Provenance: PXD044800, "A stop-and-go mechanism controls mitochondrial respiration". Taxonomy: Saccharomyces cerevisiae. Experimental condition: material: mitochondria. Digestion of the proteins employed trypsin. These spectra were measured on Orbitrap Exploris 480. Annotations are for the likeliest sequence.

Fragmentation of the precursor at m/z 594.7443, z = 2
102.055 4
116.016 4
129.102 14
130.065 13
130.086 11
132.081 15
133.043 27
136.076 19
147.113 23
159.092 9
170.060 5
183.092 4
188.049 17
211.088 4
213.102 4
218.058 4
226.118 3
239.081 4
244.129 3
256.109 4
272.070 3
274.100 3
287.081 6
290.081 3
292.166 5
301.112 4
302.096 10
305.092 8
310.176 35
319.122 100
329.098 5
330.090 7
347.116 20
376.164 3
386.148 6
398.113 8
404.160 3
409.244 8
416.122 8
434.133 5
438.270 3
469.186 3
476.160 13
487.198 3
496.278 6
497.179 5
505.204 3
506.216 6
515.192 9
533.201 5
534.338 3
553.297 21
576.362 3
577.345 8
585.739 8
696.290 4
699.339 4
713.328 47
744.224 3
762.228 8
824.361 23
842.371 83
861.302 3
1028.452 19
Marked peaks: y1 at 147.113; y2 at 310.176; y3 at 409.244; y4 at 496.278; y5 at 553.297; y6 at 713.328; y7 at 842.371; y8 at 1028.452; b2 at 347.116; b3 at 476.160; y1-H2O at 129.102; y1-NH3 at 130.086; y2-H2O at 292.166; y7-H2O at 824.361; y8-NH3^2 at 506.216; b6-H2O at 762.228; b7-H2O at 861.302; a1 at 133.043; a2 at 319.122; prec-H2O^2 at 585.739; C[Carbamidomethyl]G internal at 218.058; GSV-H2O internal at 226.118; GSV internal at 244.129; EC[Carbamidomethyl]-H2O internal at 272.070; C[Carbamidomethyl]GS-H2O internal at 287.081; EC[Carbamidomethyl] internal at 290.081; C[Carbamidomethyl]GS internal at 305.092; C[Carbamidomethyl]GSV internal at 404.160; EC[Carbamidomethyl]GS internal at 434.133; imm. E at 102.055; imm. Y at 136.076; imm. W at 159.092
Sequences that fit: {"C[Carbamidomethyl]WEC[Carbamidomethyl]GSVYK": "secure"}
Modifications: carbamidomethylation on C1 and carbamidomethylation on C4
Formula: C51H73N13O16S2
Calculated mass: 1187.4740 Da
Precursor error: +0.1 ppm
Matched intensity: 76%
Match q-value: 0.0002
Protein's organism: Saccharomyces cerevisiae
Neutral mass: 1187.474 Da